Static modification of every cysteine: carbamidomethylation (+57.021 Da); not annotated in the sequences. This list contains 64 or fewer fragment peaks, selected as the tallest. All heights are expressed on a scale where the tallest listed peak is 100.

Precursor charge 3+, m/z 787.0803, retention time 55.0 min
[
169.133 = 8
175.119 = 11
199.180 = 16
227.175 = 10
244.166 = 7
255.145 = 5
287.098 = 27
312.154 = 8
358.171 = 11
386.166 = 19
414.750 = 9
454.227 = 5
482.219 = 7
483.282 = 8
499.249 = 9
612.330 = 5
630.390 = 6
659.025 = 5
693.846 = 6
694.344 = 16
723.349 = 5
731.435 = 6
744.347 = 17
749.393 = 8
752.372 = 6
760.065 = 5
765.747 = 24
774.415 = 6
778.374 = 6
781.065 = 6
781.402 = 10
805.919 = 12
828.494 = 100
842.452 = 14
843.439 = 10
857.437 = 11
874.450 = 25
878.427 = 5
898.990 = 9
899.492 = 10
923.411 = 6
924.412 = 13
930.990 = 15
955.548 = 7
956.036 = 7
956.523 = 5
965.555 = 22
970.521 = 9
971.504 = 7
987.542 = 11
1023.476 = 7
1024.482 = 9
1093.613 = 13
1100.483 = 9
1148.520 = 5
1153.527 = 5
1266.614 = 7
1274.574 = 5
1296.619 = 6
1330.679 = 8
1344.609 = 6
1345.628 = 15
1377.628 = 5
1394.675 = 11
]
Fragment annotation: y1 +R 175.119 | y6 630.390 | y7 +T 731.435 | y8 +P 828.494 | y8++ 414.750 | y9 +H 965.555 | y9++ 483.282 | y10 +Q 1093.613 | y14++ 805.919 | y15++ +H 874.450 | y16++ +L 930.990 | y17++ +L 987.542 | b3 +DGN 287.098 | b4 +V 386.166 | b5 +L 499.249 | b6 +L 612.330 | b7 +H 749.393 | b8 +E 878.427 | b10 +M(ox)Q 1153.527 | b11 +I 1266.614 | b12 +Q 1394.675 | y15-CH4SO++ 842.452 | y16-CH4SO++ 898.990 | b5-NH3 482.219 | b12-CH4SO 1330.679 | b12-NH3 1377.628 | a4 358.171 | precursor-CH4SO+++ 765.747 | precursor-H2O+++ 781.065 | precursor-NH3+++ 781.402 | LL-CO internal 199.180 | LL internal 227.175 | y16-CH4SO++ 13C 899.492
Possible peptides:
#1 DGNVLLHEM(ox)QIQHPTASLIAR - 99%
Modified residues: oxidation on M9 | Precursor mass error: +3.2 ppm | From protein: T-complex protein 1 subunit zeta (100116924, A0A7M7G7V0) | Location: 59-79 | Organism: Nasonia vitripennis | Observed mass: 2358.219 Da | Order not shown by the fragments: D1-N3, M9-Q10, A16-A20

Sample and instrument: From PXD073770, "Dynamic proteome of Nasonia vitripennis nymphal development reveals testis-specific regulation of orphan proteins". The analysed material came from Nasonia vitripennis. Digestion enzyme: trypsin. Recorded on Q Exactive HF.